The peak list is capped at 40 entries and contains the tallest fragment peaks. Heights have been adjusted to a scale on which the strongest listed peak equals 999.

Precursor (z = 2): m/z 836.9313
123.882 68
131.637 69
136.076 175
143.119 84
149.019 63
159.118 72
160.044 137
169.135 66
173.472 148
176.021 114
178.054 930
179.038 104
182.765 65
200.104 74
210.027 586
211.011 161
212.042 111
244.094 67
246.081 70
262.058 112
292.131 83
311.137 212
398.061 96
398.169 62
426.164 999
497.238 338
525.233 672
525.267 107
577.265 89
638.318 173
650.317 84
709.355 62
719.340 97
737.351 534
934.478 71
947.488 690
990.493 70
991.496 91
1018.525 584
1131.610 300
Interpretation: QAQDVIAPLPDSQYK (highly likely, 90%)
Elemental formula: C74H117N19O25; Precursor error: +0.7 ppm; Intensity explained: 56%; Bond coverage: 6 of 14; Protein match: Putative octaprenyl diphosphate synthase (IspB, Q1Q7B3); Residues the ladder does not order: Q1-A2, Q3-V5, P8-L9, P10-D11, S12-K15
Peaks accounted for:
  136.076 imm(Y)
  200.104 b2
  244.094 QD internal
  292.131 QY internal
  311.137 b3-NH3
  426.164 b4-NH3
  525.233 b5-NH3
  525.267 y4
  638.318 b6-NH3
  709.355 b7-NH3
  719.340 y6-H2O
  737.351 y6
  947.488 y8
  1018.525 y9
  1131.610 y10

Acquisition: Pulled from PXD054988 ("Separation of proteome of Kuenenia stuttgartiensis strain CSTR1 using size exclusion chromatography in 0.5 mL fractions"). Source species: Candidatus Kuenenia stuttgartensis. Sample conditions: run type: fraction series; strain: CSTR1; material: cell extract; extract: size exclusion fraction F17 (0.5 mL); fraction: F17. The peptides result from digestion with trypsin. Fragmentation by HCD; spectra measured on Orbitrap Fusion.